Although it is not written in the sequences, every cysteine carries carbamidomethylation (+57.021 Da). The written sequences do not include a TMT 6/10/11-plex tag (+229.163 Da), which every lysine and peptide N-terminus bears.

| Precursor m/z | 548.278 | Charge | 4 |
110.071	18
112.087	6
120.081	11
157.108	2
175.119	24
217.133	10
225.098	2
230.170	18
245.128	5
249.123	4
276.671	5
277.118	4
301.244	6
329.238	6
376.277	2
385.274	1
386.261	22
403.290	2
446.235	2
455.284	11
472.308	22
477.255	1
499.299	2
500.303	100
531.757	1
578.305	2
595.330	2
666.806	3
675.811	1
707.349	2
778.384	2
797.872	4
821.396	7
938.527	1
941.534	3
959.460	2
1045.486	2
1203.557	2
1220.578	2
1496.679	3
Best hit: VGNPPFESASHNETYRR (very strong, 99%)
PTMs: only the fixed ones
Molecular formula: C92[13C]4H145N28[15N]O30
Theoretical neutral mass: 2189.0817 Da
Backbone bonds with an ion: 8 of 16
Order not shown by the fragments: F6-E7, S8-A9, S10-E13, T14-R16
Fragment matches: y1 +R = 175.119, y4 +TYR = 595.330, y8++ = 531.757, y10 +SA = 1220.578, y12 +FE = 1496.679, b1 +V = 329.238, b2 +G = 386.261, b3 +N = 500.303, y1-H2O = 157.108, y3-NH3 = 477.255, y4-NH3 = 578.305, y5-NH3 = 707.349, y6-NH3 = 821.396, y8-NH3 = 1045.486, y10-NH3 = 1203.557, y11-NH3++ = 666.806, a1 = 301.244, a3 = 472.308, internal PF-CO = 217.133, internal SH = 225.098, internal PF = 245.128, internal FE-CO = 249.123, internal FE = 277.118, H immonium = 110.071, R-NH3 immonium = 112.087, F immonium = 120.081, intact tag = 230.170

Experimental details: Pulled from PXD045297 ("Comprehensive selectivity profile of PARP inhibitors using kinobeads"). Species: Homo sapiens. Experimental condition: material: lysate mix of HEK293, K-562, HepG2 cells and placenta; method: kinobeads pull-down, TMT labelled. The proteins had been digested by trypsin.